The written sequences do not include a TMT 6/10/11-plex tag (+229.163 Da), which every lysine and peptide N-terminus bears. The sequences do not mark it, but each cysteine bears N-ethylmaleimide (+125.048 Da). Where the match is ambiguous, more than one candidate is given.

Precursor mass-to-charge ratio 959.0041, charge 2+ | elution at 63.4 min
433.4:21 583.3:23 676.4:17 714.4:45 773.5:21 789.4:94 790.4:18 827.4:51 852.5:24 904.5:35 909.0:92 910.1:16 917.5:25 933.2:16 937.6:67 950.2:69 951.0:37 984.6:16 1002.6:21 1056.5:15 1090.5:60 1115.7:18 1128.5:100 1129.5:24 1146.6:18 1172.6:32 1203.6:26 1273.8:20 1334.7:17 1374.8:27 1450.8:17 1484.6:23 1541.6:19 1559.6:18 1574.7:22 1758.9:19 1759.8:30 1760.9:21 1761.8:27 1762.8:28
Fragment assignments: b8 (1128.5), y5 (789.4), precursor-H2O++ (950.2), y7 (1090.5), b6 (827.4), b5 (714.4), y6 (904.5), y8 (1203.6), b8 M+1 (1129.5), b11 (1484.6), b4 (583.3), y2 (433.4), b12 (1541.6), y5 M+1 (790.4), y4 (676.4), y9 (1334.7)
Match: D(-h2o)GQAMLWDLNEGK
Confidence: probable
PTMs: dehydration on D1
Chemical formula: C79[13C]8H135N19[15N]2O25S
Monoisotopic mass: 1915.9868 Da
Precursor error: +3.6 ppm
Cleavages seen: 8 of 12

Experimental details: The sample originates from Mus musculus. Protease used: trypsin. Spectra were recorded on LTQ Orbitrap Velos using CID fragmentation. Fragment m/z values are accurate only to about 0.5.